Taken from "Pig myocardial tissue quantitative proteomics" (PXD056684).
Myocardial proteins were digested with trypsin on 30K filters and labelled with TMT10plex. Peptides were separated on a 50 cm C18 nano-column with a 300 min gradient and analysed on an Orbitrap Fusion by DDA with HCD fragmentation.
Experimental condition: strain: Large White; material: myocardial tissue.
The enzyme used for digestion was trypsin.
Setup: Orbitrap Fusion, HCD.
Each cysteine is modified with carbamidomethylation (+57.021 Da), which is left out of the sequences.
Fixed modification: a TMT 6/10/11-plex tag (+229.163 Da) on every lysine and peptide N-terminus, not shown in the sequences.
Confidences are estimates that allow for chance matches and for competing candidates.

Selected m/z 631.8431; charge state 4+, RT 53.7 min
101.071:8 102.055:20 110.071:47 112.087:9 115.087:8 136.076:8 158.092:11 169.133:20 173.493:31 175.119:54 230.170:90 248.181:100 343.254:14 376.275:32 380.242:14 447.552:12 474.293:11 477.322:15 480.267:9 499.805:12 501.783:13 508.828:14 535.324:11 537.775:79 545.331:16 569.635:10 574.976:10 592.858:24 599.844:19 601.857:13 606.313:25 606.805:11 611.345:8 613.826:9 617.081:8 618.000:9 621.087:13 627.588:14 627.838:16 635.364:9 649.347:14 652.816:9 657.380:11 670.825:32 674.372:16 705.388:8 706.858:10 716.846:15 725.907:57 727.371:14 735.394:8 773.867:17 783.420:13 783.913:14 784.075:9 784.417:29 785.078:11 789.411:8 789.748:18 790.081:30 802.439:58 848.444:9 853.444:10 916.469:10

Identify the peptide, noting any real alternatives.
IMAEREDHELLRPVTTTQR - 0.99

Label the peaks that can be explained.
| m/z | ion |
|---|---|
| 230.170 | cleaved tag |
| 537.775 | b7 2+ |
| 802.439 | y7 |
| 725.907 | y12 2+ |
| 175.119 | y1 |
| 110.071 | H immonium |
| 670.825 | b9 2+ |
| 606.313 | y5 |
| 592.858 | y10 2+ |
| 102.055 | E immonium |
| 627.838 | prec-NH3 4+ iso1 |
| 674.372 | b4 |
| 545.331 | b3 |
| 783.913 | b11 2+ |
| 627.588 | prec-NH3 4+ |
| 343.254 | b1 |
| 727.371 | b10 2+ |
| 783.420 | y13 2+ |
| 447.552 | b9 3+ |
| 158.092 | y1-NH3 |
| 474.293 | b2 |
| 657.380 | y11 2+ |
| 574.976 | b12 3+ |
| 853.444 | b12-NH3 2+ |
| 784.075 | b18 3+ |
| 112.087 | R-NH3 immonium |
| 480.267 | b6 2+ |
| 705.388 | y6 |
| 101.071 | Q immonium |